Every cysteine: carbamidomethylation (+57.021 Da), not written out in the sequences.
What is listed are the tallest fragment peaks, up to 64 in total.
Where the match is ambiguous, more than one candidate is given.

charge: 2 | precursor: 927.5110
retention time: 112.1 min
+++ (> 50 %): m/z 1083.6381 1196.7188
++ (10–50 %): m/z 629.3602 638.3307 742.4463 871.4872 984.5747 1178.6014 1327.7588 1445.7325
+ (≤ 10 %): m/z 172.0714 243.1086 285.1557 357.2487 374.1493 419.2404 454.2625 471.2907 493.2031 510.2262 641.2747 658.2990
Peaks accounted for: 357.2487 [y3 +PLK] | 471.2907 [y4 +N] | 629.3602 [y6 +GT] | 742.4463 [y7 +L] | 871.4872 [y8 +E] | 984.5747 [y9 +I] | 1083.6381 [y10 +V] | 1196.7188 [y11 +I] | 1327.7588 [y12 +M] | 172.0714 [b2 +NG] | 285.1557 [b3 +L] | 658.2990 [b6 +NQM] | 454.2625 [y4-17] | 510.2262 [b5-17] | 641.2747 [b6-17] | 243.1086 [internal NQ] | 374.1493 [internal NQM]
Matches:
1. NGLNQMIVIELGTNPLK (0.99)
Modified residues: none
Formula: C81H140N22O25S
Precursor error: -0.3 ppm
Backbone bonds with an ion: 11 of 16
Source protein: Decorin (DCN, P07585)
Protein positions: 171-187
Neutral mass: 1853.007 Da
Specificity: one end was not made by the enzyme
Order taken from the database: N1-G2, N4-Q5, G12-T13, P15-K17

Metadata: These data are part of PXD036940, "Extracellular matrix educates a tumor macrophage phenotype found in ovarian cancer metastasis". Taxonomy: Homo sapiens. Decellularized tissue sections; ECM enriched, solubilized in 8 M urea, reduced, alkylated, Lys-C and trypsin digested; label-free nanoUPLC-MS/MS (Orbitrap), Mascot search. Recorded for this sample: clinical group: ovarian cancer metastasis; extract: ECM enrichment, urea solubilization, trypsin digest. The protease used was trypsin. For these measurements the instrument was Q Exactive.